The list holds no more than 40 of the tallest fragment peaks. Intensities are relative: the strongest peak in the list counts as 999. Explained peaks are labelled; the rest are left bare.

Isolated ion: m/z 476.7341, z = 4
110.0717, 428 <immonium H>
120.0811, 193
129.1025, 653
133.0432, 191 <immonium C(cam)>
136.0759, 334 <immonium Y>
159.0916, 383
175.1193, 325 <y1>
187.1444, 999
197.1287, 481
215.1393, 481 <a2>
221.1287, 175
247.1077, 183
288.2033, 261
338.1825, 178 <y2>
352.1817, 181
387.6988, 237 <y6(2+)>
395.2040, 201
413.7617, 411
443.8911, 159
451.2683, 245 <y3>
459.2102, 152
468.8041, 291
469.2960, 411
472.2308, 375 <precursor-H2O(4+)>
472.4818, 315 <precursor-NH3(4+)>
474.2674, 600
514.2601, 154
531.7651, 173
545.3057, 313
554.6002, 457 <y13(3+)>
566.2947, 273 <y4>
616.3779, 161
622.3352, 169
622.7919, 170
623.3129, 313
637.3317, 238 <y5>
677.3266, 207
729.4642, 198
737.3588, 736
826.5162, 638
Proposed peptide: EIC(+57.02)DKYHAIHADIYR (0.99)
Formula: C84H126N24O25S
Theoretical neutral mass: 1902.9047 Da
Precursor mass error: +1.4 ppm
Explained intensity: 31%
Bonds covered: 7 of 14
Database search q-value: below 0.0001
From protein: Methionine--tRNA ligase, cytoplasmic (Mars1, Q68FL6)
Position in protein: 333-347
Taxon: Mus musculus
Order not fixed by the main ion series: E1-I2, C3-I9

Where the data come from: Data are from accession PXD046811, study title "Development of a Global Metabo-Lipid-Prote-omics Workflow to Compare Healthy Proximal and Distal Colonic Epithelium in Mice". Sample species: Mus musculus. The digestion used trypsin. For these measurements the instrument was Q Exactive HF-X and fragmentation was done by HCD.